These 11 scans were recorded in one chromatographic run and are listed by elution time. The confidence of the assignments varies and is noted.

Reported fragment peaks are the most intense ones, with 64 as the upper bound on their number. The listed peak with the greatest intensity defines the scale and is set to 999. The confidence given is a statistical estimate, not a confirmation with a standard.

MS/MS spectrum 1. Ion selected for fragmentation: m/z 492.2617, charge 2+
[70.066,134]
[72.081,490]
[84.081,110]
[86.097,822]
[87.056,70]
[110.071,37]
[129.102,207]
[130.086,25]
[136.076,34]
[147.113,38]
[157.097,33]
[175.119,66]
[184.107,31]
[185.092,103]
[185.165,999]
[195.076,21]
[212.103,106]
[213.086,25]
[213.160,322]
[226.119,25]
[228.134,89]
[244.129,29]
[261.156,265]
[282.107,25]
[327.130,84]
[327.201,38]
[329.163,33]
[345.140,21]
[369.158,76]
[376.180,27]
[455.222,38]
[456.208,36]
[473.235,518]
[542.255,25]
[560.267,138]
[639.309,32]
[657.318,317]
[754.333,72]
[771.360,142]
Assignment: VINPSPDNK
Match probability: 99%
Precursor neutral mass: 982.509 Da
What each peak is: 70.066: imm(P); 72.081: imm(V); 84.081: imm(K-NH3); 86.097: imm(L/I); 87.056: imm(N); 129.102: y1-H2O; 130.086: y1-NH3; 147.113: y1; 157.097: int. PS-CO; 184.107: int. NP-CO; 185.092: int. PS; 185.165: a2; 212.103: int. NP; 213.086: int. PD; 213.160: b2; 228.134: int. IN; 244.129: y2-NH3; 261.156: y2; 327.130: int. PDN; 327.201: b3; 329.163: y6++; 376.180: y3; 455.222: y4-H2O; 456.208: y4-NH3; 473.235: y4; 542.255: y5-H2O; 560.267: y5; 639.309: y6-H2O; 657.318: y6; 754.333: y7-NH3; 771.360: y7

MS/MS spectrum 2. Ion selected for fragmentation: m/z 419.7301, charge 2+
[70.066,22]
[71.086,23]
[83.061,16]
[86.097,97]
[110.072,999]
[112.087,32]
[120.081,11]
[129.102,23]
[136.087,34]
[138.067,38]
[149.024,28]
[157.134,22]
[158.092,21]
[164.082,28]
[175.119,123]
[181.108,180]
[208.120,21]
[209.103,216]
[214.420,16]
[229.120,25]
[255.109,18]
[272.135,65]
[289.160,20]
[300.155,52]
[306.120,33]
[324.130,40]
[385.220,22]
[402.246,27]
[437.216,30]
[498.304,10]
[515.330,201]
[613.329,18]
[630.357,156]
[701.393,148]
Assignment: HADLLNR
Match probability: 99%
Precursor neutral mass: 837.446 Da
What each peak is: 86.097: imm(L/I); 110.072: imm(H); 112.087: imm(R-NH3); 158.092: y1-NH3; 175.119: y1; 181.108: a2; 209.103: b2; 229.120: int. DL; 272.135: y2-NH3; 289.160: y2; 300.155: int. ADL; 306.120: b3-H2O; 324.130: b3; 385.220: y3-NH3; 402.246: y3; 437.216: b4; 498.304: y4-NH3; 515.330: y4; 613.329: y5-NH3; 630.357: y5; 701.393: y6

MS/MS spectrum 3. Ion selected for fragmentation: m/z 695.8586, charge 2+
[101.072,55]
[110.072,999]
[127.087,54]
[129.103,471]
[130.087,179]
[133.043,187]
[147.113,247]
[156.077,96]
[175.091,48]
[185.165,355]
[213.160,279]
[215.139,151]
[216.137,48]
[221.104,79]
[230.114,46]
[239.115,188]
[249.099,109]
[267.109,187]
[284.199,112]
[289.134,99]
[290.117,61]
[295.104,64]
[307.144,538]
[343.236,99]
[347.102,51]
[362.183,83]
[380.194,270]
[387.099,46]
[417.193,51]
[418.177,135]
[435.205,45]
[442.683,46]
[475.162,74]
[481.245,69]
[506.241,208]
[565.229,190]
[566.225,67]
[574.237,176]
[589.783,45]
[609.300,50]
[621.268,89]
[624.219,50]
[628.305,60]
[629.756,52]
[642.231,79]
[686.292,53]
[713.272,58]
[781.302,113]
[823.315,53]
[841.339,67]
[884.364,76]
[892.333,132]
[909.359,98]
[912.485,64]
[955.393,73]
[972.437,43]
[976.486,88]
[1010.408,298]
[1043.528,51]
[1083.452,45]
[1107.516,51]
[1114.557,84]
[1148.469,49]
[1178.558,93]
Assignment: VLAMDENM(ox)KPVK
Match probability: 80%
Competing matches: VLAM(ox)DENMKPVK, probability 5%
The fragments leave the site open.
Protein match: NTR domain-containing protein (DPMN_172131, A0A9D4E2J1) | Precursor neutral mass: 1389.703 Da
What each peak is (first sequence): 129.103: y1-H2O; 130.087: y1-NH3; 147.113: y1; 185.165: a2; 213.160: b2; 284.199: b3; 343.236: y3; 589.783: y10++; 912.485: y8-CH4SO; 976.486: y8; 1043.528: y9-CH4SO; 1107.516: y9; 1114.557: y10-CH4SO; 1178.558: y10

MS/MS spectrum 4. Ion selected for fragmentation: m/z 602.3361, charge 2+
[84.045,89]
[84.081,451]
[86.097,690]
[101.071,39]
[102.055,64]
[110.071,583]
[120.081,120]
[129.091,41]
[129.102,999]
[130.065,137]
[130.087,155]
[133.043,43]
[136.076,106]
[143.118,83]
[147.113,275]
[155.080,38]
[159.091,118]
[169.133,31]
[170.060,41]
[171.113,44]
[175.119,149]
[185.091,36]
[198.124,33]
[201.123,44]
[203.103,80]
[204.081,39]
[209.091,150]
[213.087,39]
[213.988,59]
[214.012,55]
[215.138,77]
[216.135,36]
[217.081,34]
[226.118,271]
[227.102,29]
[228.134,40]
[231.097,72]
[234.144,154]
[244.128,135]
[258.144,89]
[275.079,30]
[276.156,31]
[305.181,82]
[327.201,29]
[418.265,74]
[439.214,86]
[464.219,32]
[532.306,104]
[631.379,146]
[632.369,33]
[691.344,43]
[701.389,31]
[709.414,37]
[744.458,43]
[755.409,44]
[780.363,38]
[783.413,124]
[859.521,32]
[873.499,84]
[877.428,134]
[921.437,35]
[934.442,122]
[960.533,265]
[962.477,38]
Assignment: DKSELVNLASK
Match probability: 90%
Protein match: Uncharacterized protein (DPMN_184266, A0A9D4I679) | Precursor neutral mass: 1202.658 Da
What each peak is: 84.045: imm(E-H2O); 84.081: imm(K-NH3); 86.097: imm(L/I); 102.055: imm(E); 129.102: y1-H2O; 130.087: y1-NH3; 147.113: y1; 216.135: a2; 226.118: b2-H2O; 227.102: b2-NH3; 234.144: y2; 244.128: b2; 258.144: y5-NH3++; 305.181: y3; 327.201: int. LVN; 418.265: y4; 532.306: y5; 631.379: y6; 744.458: y7; 873.499: y8; 960.533: y9

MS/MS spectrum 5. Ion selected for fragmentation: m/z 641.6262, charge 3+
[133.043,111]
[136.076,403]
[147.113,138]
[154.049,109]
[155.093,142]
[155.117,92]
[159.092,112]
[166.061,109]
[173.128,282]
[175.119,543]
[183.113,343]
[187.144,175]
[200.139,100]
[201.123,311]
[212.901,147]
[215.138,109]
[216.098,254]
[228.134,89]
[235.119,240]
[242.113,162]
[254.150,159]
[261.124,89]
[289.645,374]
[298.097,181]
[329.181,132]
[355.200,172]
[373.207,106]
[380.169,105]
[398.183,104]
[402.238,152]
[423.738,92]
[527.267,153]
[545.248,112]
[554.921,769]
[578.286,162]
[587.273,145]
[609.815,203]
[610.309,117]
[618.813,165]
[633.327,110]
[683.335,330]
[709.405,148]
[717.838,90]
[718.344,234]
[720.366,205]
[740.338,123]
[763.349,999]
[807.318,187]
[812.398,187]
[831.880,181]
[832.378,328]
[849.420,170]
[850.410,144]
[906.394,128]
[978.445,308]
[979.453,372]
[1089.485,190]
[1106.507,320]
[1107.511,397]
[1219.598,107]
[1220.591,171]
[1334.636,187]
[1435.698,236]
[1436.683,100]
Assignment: YPHC(cam)ETVLVMDC(cam)SRR
Match probability: 90%
Protein match: VWFD domain-containing protein (DPMN_083580, A0A9D3YA56) | Precursor neutral mass: 1921.857 Da
What each peak is: 133.043: imm(C(cam)); 136.076: imm(Y); 175.119: y1; 261.124: b2; 289.645: y4++; 380.169: b3-H2O; 398.183: b3; 554.921: y13+++; 578.286: y4; 587.273: y14+++; 618.813: y10++; 683.335: y11++; 763.349: y12++; 807.318: y6-NH3; 831.880: y13++; 832.378: y13++ M+1; 906.394: y7-NH3; 1219.598: y10-NH3

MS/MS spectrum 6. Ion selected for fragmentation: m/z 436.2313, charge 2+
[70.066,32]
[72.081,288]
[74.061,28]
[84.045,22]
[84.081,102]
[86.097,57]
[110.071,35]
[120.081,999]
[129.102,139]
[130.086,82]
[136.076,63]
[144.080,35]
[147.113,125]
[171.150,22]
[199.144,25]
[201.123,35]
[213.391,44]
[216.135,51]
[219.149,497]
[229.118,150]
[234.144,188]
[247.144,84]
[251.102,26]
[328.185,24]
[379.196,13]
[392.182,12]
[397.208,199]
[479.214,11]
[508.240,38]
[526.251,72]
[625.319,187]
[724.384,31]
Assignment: FVVEYSK
Match probability: 99%
Protein match: Fascin (DPMN_023724, A0A9D4LMM8) | Precursor neutral mass: 870.448 Da
What each peak is: 72.081: imm(V); 84.045: imm(E-H2O); 84.081: imm(K-NH3); 120.081: imm(F); 129.102: y1-H2O; 130.086: y1-NH3; 136.076: imm(Y); 147.113: y1; 171.150: int. VV-CO; 199.144: int. VV; 201.123: int. VE-CO; 216.135: y2-H2O; 219.149: a2; 229.118: int. VE; 234.144: y2; 247.144: b2; 251.102: int. YS; 328.185: int. VVE; 379.196: y3-H2O; 392.182: int. VEY; 397.208: y3; 479.214: int. VEYS; 508.240: y4-H2O; 526.251: y4; 625.319: y5; 724.384: y6

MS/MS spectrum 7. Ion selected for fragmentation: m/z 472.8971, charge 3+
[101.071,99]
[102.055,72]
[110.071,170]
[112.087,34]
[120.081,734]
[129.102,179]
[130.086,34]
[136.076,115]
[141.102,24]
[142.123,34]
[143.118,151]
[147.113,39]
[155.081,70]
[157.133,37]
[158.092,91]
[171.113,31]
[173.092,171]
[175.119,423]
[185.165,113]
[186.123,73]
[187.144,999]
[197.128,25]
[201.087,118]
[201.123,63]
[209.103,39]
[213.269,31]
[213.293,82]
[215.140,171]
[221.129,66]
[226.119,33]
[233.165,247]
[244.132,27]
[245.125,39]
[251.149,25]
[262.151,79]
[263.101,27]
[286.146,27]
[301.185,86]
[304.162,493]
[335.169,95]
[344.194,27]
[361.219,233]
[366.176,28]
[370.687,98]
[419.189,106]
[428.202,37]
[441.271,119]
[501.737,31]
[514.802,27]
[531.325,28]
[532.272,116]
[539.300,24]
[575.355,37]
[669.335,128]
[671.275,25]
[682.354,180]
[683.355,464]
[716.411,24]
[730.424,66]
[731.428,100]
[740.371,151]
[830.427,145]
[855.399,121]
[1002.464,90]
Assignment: TLAEFDAHIDER
Match probability: 99%
Protein match: Uncharacterized protein (DPMN_173825, A0A9D4E5V6) | Precursor neutral mass: 1415.669 Da
What each peak is: 102.055: imm(E); 110.071: imm(H); 112.087: imm(R-NH3); 120.081: imm(F); 158.092: y1-NH3; 173.092: int. AE-CO; 175.119: y1; 187.144: a2; 197.128: b2-H2O; 201.087: int. AE; 209.103: int. AH; 215.140: b2; 251.149: int. HI; 263.101: int. FD; 304.162: y2; 335.169: y5++; 366.176: int. HID; 370.687: y6++; 419.189: y3; 428.202: y7++; 501.737: y8++; 532.272: y4; 669.335: y5; 740.371: y6; 855.399: y7; 1002.464: y8

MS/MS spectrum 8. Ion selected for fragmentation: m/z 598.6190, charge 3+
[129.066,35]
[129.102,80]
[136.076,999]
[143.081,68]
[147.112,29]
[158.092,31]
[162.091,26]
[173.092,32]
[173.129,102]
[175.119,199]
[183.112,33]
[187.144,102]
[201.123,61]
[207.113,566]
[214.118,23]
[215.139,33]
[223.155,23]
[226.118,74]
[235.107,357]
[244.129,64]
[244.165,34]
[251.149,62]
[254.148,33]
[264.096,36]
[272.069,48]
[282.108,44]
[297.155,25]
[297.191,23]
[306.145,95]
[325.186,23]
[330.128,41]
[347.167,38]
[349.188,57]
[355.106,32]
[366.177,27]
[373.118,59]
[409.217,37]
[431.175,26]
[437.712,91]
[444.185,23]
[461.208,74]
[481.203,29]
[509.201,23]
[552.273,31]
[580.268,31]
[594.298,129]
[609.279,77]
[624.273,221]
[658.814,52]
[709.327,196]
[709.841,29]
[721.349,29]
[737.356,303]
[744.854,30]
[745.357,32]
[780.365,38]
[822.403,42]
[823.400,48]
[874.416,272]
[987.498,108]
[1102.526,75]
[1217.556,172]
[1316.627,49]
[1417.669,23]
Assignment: YAAATVDDLHLYNGDR
Match probability: 99%
Protein match: Uncharacterized protein (DPMN_186670, A0A9D4DQ24) | Precursor neutral mass: 1792.835 Da
What each peak is: 136.076: imm(Y); 143.081: int. AA; 158.092: y1-NH3; 173.092: int. AT; 173.129: int. TV-CO; 175.119: y1; 183.112: int. TV-H2O; 201.123: int. TV; 207.113: a2; 214.118: int. AAA; 223.155: int. LH-CO; 226.118: int. AAT-H2O; 235.107: b2; 244.129: int. AAT; 251.149: int. LH; 306.145: b3; 330.128: int. VDD; 347.167: y3; 366.177: int. DLH; 431.175: int. TVDD; 437.712: y7++; 444.185: y4-NH3; 461.208: y4; 481.203: int. DDLH; 609.279: y10++; 624.273: y5; 658.814: y11++; 737.356: y6; 744.854: y13++; 745.357: y13++ M+1; 874.416: y7; 987.498: y8; 1102.526: y9; 1217.556: y10; 1316.627: y11; 1417.669: y12

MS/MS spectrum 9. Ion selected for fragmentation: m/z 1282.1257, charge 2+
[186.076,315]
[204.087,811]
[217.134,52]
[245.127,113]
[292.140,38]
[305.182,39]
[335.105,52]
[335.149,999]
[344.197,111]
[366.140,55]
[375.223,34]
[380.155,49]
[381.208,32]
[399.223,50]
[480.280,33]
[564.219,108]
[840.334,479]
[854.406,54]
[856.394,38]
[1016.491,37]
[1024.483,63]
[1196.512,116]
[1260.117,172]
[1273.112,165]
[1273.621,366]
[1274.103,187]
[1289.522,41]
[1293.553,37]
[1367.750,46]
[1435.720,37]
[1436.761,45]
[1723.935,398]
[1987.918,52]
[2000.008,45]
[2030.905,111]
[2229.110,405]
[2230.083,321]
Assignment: LTTTVPNELRIELQDFENDC(cam)R
Match probability: 90%
Protein match: Fibrinogen C-terminal domain-containing protein (DPMN_084409, A0A9D3YBR1) | Precursor neutral mass: 2562.237 Da
What each peak is: 335.149: y2; 399.223: b4-H2O; 564.219: y4; 840.334: y6; 854.406: y13++; 1024.483: y16++; 1196.512: y9; 1273.112: parent-H2O++; 1273.621: parent-NH3++; 1367.750: b12; 1723.935: b15; 2000.008: b17; 2030.905: y16-NH3; 2229.110: b19; 2230.083: y18-H2O

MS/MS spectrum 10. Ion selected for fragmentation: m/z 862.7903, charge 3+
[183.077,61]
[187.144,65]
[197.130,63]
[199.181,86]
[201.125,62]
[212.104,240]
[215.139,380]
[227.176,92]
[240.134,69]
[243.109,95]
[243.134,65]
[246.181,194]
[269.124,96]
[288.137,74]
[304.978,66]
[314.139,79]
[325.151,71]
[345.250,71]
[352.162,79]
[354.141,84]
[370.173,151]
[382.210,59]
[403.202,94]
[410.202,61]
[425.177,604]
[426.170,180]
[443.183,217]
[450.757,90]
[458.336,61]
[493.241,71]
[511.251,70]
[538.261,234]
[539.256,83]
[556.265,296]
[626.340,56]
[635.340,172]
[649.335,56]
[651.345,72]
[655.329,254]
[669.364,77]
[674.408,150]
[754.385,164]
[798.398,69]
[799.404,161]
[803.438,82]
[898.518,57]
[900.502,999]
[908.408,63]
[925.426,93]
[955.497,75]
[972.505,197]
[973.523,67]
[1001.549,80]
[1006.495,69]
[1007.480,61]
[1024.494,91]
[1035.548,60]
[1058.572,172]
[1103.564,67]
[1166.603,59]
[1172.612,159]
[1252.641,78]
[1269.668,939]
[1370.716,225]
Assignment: EAGNAILFVGMITPNGTPESELVVK
Match probability: 99%
Protein match: Filamin-A (DPMN_032751, A0A9D4RKE0) | Precursor neutral mass: 2585.349 Da
What each peak is: 183.077: b2-H2O; 187.144: int. IT-CO; 197.130: int. IT-H2O; 199.181: int. IL-CO; 212.104: int. PN; 215.139: int. IT; 227.176: int. IL; 243.109: int. AGN; 243.134: int. EL; 246.181: y2; 269.124: int. PNG; 288.137: int. VGM; 345.250: y3; 354.141: b4-H2O; 370.173: int. TPNG; 403.202: int. GMIT; 425.177: b5-H2O; 426.170: b5-NH3; 443.183: b5; 450.757: y8++; 458.336: y4; 538.261: b6-H2O; 539.256: b6-NH3; 556.265: b6; 626.340: y12-H2O++; 635.340: y12++; 651.345: b7-H2O; 655.329: int. PESELV; 669.364: b7; 674.408: y6; 799.404: b8-NH3; 803.438: y7; 900.502: y8; 955.497: b10-NH3; 972.505: b10; 1001.549: y9; 1058.572: y10; 1103.564: b11; 1172.612: y11; 1252.641: y12-NH3; 1269.668: y12; 1370.716: y13

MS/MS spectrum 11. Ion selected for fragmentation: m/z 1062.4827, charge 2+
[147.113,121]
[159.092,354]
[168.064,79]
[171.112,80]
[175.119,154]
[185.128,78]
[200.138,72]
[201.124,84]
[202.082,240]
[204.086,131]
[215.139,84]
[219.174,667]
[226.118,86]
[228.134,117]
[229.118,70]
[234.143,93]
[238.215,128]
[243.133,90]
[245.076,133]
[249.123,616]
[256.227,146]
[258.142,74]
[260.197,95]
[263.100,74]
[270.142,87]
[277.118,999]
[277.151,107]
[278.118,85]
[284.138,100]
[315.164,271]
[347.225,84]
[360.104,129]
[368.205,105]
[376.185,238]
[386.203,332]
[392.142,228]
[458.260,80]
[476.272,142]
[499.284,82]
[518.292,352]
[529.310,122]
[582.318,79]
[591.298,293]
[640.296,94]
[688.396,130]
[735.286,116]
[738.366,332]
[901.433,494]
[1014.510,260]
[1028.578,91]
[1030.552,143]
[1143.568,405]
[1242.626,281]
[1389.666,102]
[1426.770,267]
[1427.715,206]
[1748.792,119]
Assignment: FEVDEDFVELYFDELSK
Match probability: 90%
Precursor neutral mass: 2122.951 Da
What each peak is: 147.113: y1; 201.124: int. LS; 215.139: int. EL-CO; 229.118: int. EV; 234.143: y2; 243.133: int. EL; 245.076: int. DE; 249.123: a2; 263.100: int. DF; 277.118: b2; 347.225: y3; 360.104: int. DED; 376.185: b3; 392.142: int. EDF; 458.260: y4-H2O; 476.272: y4; 591.298: y5; 735.286: b6; 738.366: y6; 901.433: y7; 1014.510: y8; 1143.568: y9; 1242.626: y10; 1748.792: y14

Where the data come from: The sample is from Dreissena polymorpha. Digestion: trypsin. The instrument was Q Exactive HF.